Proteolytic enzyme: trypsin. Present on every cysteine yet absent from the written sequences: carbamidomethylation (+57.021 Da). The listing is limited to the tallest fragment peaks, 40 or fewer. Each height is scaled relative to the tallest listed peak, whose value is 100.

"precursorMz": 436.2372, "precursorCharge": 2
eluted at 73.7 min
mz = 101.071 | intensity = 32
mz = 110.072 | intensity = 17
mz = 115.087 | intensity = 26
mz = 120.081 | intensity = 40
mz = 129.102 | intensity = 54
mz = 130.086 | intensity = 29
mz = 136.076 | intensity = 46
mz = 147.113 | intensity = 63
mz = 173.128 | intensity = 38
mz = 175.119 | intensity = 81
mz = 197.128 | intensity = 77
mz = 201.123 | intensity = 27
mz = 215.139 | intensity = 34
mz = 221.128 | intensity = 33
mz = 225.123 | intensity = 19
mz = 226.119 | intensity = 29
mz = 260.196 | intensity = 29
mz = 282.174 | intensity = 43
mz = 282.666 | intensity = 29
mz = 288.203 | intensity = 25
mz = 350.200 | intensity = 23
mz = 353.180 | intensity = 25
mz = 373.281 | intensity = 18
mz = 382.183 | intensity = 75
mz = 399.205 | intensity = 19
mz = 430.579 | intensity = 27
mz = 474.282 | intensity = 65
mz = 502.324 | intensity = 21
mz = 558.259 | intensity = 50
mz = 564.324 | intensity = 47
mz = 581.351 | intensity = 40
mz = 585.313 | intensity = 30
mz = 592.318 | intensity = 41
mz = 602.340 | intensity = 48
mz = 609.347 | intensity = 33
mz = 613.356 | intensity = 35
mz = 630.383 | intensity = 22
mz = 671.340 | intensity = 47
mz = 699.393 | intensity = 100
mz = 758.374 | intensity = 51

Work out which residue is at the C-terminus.
It is arginine (R).

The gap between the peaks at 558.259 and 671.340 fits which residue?
The residue mass of leucine or isoleucine (L/I) is 113.084, which matches the gap of 113.081.

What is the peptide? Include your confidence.
LSLGYYR
Conf.: 0.95

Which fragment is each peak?
136.08 -> imm. Y, 173.13 -> a2+, 175.12 -> y1+, 201.12 -> b2+, 558.26 -> y4+, 671.34 -> y5+, 758.37 -> y6+